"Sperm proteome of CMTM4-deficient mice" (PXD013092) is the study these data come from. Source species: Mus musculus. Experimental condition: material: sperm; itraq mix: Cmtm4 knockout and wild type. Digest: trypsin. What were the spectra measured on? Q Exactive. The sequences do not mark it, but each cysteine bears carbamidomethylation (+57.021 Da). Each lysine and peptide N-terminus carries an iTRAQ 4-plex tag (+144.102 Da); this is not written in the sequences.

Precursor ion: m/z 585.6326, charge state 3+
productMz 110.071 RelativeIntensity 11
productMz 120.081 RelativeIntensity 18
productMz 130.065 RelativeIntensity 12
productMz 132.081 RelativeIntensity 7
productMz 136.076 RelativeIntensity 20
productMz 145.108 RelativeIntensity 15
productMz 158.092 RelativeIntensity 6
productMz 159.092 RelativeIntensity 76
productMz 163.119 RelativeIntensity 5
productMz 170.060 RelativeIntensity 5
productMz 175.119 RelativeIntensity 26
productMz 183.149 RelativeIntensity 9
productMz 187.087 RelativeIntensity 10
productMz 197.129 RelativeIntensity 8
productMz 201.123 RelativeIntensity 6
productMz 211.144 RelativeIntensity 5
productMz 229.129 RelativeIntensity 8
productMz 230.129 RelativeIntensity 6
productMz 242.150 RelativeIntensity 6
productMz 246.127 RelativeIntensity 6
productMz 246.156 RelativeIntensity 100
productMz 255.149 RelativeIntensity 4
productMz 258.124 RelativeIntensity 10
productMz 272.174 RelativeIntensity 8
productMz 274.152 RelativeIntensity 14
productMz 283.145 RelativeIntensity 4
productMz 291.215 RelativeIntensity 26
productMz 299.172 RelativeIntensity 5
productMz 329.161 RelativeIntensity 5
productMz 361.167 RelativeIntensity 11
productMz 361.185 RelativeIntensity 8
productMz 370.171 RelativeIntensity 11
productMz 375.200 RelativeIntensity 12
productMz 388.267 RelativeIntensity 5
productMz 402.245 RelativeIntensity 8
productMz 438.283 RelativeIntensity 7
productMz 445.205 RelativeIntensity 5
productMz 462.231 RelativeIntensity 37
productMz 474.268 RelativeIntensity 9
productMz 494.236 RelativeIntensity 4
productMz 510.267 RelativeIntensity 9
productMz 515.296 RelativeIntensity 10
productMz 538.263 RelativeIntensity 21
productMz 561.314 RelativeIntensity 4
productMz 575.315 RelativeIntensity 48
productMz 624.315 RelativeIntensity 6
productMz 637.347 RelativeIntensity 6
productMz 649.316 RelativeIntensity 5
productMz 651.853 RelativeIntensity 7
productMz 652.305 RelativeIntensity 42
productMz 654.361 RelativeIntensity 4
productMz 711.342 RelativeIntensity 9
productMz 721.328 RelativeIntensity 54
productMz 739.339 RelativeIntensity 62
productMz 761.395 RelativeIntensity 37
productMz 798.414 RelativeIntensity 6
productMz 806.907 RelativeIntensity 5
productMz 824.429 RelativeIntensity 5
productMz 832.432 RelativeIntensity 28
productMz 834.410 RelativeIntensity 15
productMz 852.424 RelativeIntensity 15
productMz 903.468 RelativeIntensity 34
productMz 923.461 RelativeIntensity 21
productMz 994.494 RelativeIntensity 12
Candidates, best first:
- ETYNSLAAWLTDAR - 99%
Modifications: only the fixed ones | Precursor error: +0.2 ppm | Stretches of unproven order: none
What each peak is: y1 175.119 | y2 246.156 | y3 361.185 | y4 462.231 | y5 575.315 | y6 761.395 | y7 832.432 | y8 903.468 | b1 274.152 | b2 375.200 | b3 538.263 | b4 652.305 | b5 739.339 | b6 852.424 | b7 923.461 | b8 994.494 | y1-NH3 158.092 | y2-NH3 229.129 | y4-NH3 445.205 | b5-H2O 721.328 | b6-H2O 834.410 | a3 510.267 | a4 624.315 | a5 711.342 | a6 824.429 | int. SL 201.123 | int. AW-CO 230.129 | int. AW 258.124 | int. AAW 329.161 | imm(Y) 136.076 | imm(W) 159.092 | intact tag 145.108